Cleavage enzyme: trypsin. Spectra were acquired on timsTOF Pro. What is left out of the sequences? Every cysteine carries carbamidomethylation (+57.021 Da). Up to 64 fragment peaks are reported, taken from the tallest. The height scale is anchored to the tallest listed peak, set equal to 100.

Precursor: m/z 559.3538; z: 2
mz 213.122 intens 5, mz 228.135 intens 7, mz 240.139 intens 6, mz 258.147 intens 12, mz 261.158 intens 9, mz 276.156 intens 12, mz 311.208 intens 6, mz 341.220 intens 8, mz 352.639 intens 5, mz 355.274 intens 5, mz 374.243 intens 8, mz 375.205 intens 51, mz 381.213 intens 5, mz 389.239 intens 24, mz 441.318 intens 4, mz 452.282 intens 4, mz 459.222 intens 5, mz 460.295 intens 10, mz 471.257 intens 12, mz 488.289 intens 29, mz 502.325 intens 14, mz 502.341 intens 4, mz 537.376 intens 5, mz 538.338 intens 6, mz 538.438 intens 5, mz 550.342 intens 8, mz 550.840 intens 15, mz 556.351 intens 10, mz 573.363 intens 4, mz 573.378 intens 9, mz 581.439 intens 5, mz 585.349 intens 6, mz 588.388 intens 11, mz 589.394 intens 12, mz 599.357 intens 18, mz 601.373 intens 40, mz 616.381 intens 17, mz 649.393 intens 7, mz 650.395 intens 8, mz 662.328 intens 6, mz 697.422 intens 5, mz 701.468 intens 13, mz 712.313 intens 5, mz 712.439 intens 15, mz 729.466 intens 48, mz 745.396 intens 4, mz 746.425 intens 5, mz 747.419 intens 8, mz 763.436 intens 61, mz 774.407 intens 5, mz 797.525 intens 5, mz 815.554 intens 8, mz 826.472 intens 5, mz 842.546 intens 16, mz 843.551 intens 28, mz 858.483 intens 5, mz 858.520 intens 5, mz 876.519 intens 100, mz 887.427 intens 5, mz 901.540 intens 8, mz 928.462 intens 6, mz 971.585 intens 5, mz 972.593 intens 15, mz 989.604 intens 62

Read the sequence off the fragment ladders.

Precursor m/z 559.3538, charge 2+, neutral mass 1116.693 Da.

y-ion ladder, read starting at the C-terminus, from H2O plus a proton (19.018):
y2 276.156: +257.138 = maybe E + K, or R + T; order not shown
y3 389.239: +113.083 = L/I
y4 502.325: +113.086 = L/I
y5 649.393: +147.068 = F
y6 763.436: +114.043 = N
y7 876.519: +113.083 = L/I
y8 989.604: +113.085 = L/I
Whole peptide (MH+) minus the last y ion: 128.10 = K

b-ion series, N-terminus onward, starting at 1.007 (a proton):
b 355.274: +354.267 = a gap that this step does not resolve
b 616.381: +261.107 = maybe F + N; order not shown
b 729.466: +113.085 = L/I
b 842.546: +113.080 = L/I
b 971.585: +129.039 = E
End of the b ladder to MH+ - H2O: 128.10 = K

Matched to KLLNFLIEK, 1116.691 Da calc. The masses do not tell L from I, so that choice is not read from the ladders.

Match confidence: very strong
Marked peaks:
  228.135 internal-LN
  258.147 y2-H2O
  261.158 internal-FL
  276.156 y2
  341.220 internal-LLN
  355.274 b3
  374.243 internal-FLI
  375.205 internal-LNF
  389.239 y3
  452.282 b4-NH3
  488.289 internal-LLNF
  502.325 y4
  550.342 parent-H2O++
  550.840 parent-NH3++
  588.388 a5
  599.357 b5-NH3
  616.381 b5
  649.393 y5
  701.468 a6
  712.439 b6-NH3
  729.466 b6
  763.436 y6
  842.546 b7
  876.519 y7
  971.585 b8
  989.604 y8